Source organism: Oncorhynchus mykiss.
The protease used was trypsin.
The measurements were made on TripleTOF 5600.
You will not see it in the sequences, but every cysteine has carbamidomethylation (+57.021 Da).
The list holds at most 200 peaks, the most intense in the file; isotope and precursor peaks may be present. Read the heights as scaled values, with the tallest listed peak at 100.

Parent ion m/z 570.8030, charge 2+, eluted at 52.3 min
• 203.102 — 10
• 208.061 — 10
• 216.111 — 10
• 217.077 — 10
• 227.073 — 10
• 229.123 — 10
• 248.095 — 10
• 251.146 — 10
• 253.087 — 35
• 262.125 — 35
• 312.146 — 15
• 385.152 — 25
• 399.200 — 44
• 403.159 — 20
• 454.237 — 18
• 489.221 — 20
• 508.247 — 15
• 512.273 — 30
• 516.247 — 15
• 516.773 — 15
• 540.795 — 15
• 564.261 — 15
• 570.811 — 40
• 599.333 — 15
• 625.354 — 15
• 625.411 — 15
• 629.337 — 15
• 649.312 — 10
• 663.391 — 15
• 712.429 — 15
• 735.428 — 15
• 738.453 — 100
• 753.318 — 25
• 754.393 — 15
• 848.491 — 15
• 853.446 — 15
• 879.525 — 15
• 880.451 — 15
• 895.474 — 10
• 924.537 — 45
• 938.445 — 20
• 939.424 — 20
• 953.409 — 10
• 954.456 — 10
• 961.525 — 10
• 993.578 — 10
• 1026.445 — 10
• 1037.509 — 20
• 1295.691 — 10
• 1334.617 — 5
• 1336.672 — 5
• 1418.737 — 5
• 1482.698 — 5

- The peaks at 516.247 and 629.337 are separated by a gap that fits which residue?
  The observed gap, 113.090, agrees with the residue mass of leucine or isoleucine (L/I), 113.084.

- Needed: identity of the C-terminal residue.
  Residue: lysine (K).

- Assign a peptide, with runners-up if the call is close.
  DTWLIIHDK
Conf.: very high

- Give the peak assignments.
  b3-H2O+: 385.152
y3+: 399.200
b3+: 403.159
y4+: 512.273
b4+: 516.247
parent++: 570.811
b5+: 629.337
y6+: 738.453
y7+: 924.537

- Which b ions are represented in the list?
  b3, b4 and b5.

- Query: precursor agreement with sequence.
  The calculated m/z comes out at 570.8060, for an error of -5.3 ppm.

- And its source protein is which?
  Cytochrome b5 type B (LOC110526393, A0A8C7UPC8), residues 50 to 58 (other genes whose proteins hold it: 1).